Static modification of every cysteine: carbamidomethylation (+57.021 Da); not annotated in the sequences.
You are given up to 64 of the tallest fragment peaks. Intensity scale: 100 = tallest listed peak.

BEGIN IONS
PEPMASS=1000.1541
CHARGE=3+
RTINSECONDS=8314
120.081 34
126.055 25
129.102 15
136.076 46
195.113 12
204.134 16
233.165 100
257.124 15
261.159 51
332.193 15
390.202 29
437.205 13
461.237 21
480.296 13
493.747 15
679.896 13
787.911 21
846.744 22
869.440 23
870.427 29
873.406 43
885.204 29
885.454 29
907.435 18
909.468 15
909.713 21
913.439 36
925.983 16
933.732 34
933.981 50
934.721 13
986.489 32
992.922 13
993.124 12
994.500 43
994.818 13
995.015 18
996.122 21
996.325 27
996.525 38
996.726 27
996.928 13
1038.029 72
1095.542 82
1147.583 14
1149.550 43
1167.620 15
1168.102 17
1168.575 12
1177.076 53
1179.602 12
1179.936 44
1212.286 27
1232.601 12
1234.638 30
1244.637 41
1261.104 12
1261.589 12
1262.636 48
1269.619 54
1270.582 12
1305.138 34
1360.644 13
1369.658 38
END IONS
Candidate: FIEAGQYN[Deamidated]SHLYGTSVQSVREVAEQGK [confident]
Calculated monoisotopic mass: 2997.4468 Da | Error: -2.1 ppm | Share of listed intensity explained: 48% | Backbone bonds with an ion: 12 of 26 | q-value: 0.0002 | Source protein: Disks large homolog 4 (DLG4, P78352) | Protein positions: 598-624 | Order taken from the database: F1-I2, G5-Q6, S9-H10, G13-A23, G26-K27
Matched peaks: 120.081 [imm F], 129.102 [y1-H2O], 136.076 [imm Y], 204.134 [y2], 233.165 [a2], 257.124 [AGQ internal], 261.159 [b2], 332.193 [y3], 390.202 [b3], 461.237 [b4], 787.911 [y15 2+], 869.440 [y16 2+], 870.427 [y24 3+], 913.439 [y25 3+], 925.983 [y17 2+], 1038.029 [y19 2+], 1095.542 [y20 2+], 1177.076 [y21 2+], 1232.601 [y22-NH3 2+], 1261.104 [b23-NH3 2+], 1261.589 [b11], 1269.619 [b23 2+], 1305.138 [y24 2+], 1360.644 [y25-H2O 2+], 1369.658 [y25 2+]

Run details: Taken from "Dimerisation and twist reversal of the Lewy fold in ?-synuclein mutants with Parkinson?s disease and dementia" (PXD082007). Organism of origin: Homo sapiens. Experimental condition: material: brain; extract: sarkosyl-insoluble fraction; clinical group: Parkinson's disease; method: label-free LC-MS/MS, Q Exactive Plus. Peptides were generated by digestion with trypsin. Fragmented by HCD.